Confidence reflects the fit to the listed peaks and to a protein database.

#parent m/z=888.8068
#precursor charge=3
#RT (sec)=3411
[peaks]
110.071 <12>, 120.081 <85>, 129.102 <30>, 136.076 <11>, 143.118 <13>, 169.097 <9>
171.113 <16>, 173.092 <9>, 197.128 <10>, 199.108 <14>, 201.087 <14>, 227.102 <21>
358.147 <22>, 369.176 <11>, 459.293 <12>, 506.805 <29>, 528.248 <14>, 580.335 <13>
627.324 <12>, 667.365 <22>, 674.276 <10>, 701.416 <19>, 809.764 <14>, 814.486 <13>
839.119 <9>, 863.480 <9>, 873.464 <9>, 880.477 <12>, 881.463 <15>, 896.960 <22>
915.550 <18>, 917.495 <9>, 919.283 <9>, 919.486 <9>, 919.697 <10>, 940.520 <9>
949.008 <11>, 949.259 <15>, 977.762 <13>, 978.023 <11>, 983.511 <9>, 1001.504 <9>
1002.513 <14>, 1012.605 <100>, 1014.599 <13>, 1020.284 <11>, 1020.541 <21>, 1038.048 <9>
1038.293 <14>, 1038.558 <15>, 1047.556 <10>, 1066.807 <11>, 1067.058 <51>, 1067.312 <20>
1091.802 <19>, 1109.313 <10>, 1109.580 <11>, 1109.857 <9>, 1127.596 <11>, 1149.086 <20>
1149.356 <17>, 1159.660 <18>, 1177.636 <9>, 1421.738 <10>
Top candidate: AESVCTTPVIIEDFFPTILEIAGAK 0.90
PTMs: none
Mass error: +8.2 ppm
Intensity explained: 38%
Bonds covered: 7 of 24
Organism: Akkermansia muciniphila
Neutral mass: 2663.399 Da
Fragment assignments: Imm-F (120.081); y1-H2O (129.102); a2 (173.092); b2 (201.087); b4-H2O (369.176); y5 (459.293); y10(2+) (506.805); y11(2+) (580.335); PVIIED internal (667.365); b7-H2O (674.276); y7 (701.416); y16-NH3(2+) (880.477); y9 (915.550); b10 (1001.504); y10 (1012.605); y11 (1159.660)

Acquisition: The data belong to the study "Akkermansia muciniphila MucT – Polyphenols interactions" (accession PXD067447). The biological material was derived from Akkermansia muciniphila ATCC BAA-835. Recorded for this sample: strain: MucT (ATCC BAA-835); material: cells; medium: basal medium; treatment: vehicle control; time: 21 h. Digest: trypsin. Instrument: Orbitrap Exploris 480, HCD.